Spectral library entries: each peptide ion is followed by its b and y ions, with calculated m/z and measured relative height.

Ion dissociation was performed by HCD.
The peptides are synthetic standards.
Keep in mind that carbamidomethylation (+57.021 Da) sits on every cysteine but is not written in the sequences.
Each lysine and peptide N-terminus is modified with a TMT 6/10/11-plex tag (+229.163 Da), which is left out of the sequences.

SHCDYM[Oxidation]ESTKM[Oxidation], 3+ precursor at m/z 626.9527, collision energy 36
166.053 8 y(1)+
227.634 2 b(2)++
307.650 8 b(3)++
317.202 5 b(1)+
365.163 100 b(4)++
446.695 42 b(5)++
454.261 21 b(2)+
494.238 1 y(6)++
520.212 31 b(6)++
523.311 12 y(2)+
584.734 11 b(7)++
614.292 5 b(3)+
624.359 12 y(3)+
628.250 3 b(8)++
711.391 19 y(4)+
729.319 37 b(4)+
840.433 13 y(5)+
892.382 16 b(5)+
987.469 3 y(6)+
1039.417 3 b(6)+

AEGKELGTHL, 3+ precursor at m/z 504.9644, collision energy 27
132.102 2 y(1)+
269.161 24 y(2)+
370.208 2 y(3)+
422.768 2 b(4)++
427.230 3 y(4)+
487.290 17 b(5)++
540.314 4 y(5)+
542.322 2 y(8)++
543.832 10 b(6)++
572.342 15 b(7)++
622.866 100 b(8)++
691.396 13 b(9)++

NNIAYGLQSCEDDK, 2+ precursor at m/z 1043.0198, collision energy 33
344.213 20 b(1)+
376.276 100 y(1)+
458.256 41 b(2)+
491.303 41 y(2)+
571.340 37 b(3)+
642.377 55 b(4)+
735.372 7 y(4)+
805.441 27 b(5)+
862.462 18 b(6)+
895.403 10 y(5)+
975.546 14 b(7)+
982.435 23 y(6)+
1103.605 11 b(8)+
1110.494 11 y(7)+
1223.578 8 y(8)+
1280.599 30 y(9)+
1443.662 14 y(10)+
1514.699 20 y(11)+
1594.737 6 b(12)+
1627.783 3 y(12)+

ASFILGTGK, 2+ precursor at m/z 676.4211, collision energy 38
301.207 72 b(1)+
376.276 23 y(1)+
388.239 65 b(2)+
433.297 46 y(2)+
534.345 27 y(3)+
535.308 97 b(3)+
591.366 100 y(4)+
648.392 85 b(4)+
704.450 73 y(5)+
761.476 37 b(5)+
817.534 23 y(6)+
818.497 18 b(6)+
919.545 9 b(7)+
964.603 12 y(7)+
976.567 4 b(8)+
1051.635 20 y(8)+